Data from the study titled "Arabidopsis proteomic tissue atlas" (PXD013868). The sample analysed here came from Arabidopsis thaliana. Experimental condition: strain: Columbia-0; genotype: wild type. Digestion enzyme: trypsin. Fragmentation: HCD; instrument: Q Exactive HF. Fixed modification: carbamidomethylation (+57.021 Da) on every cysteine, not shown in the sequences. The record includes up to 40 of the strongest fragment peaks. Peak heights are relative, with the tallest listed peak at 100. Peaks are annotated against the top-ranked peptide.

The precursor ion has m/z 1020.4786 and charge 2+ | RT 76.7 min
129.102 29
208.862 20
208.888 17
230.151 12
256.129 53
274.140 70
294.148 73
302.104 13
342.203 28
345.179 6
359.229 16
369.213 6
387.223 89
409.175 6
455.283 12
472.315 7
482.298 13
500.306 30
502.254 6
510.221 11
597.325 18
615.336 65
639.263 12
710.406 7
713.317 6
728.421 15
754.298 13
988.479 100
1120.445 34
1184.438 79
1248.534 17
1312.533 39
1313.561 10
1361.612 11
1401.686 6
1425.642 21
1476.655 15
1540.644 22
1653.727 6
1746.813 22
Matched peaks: [(988.48, "parent-CH4SO++"), (387.22, "b4"), (1184.44, "y9"), (294.15, "y2"), (274.14, "b3"), (615.34, "b6"), (256.13, "b3-H2O"), (1312.53, "y10"), (1120.45, "y9-CH4SO"), (500.31, "b5"), (129.10, "y1-H2O"), (342.20, "internal-LID"), (1540.64, "y12"), (1746.81, "b15"), (1425.64, "y11"), (597.33, "b6-H2O"), (1248.53, "y10-CH4SO"), (359.23, "a4"), (728.42, "b7"), (1476.66, "y12-CH4SO"), (754.30, "y6"), (482.30, "b5-H2O"), (455.28, "internal-LIDI"), (639.26, "y5"), (230.15, "y2-CH4SO"), (510.22, "y4"), (710.41, "b7-H2O"), (472.32, "a5"), (369.21, "b4-H2O"), (1653.73, "y13"), (409.18, "y3"), (1401.69, "b12"), (345.18, "y3-CH4SO"), (713.32, "y11++")]
Ranking: {"SSVLIDIKPW(diox)DDETDM(ox)K": "85%"}
Formula: C87H138N20O34S
Calculated monoisotopic mass: 2038.9405 Da
Share of listed intensity explained: 93%
Order taken from the database: S1-V3, P9-D11, M16-K17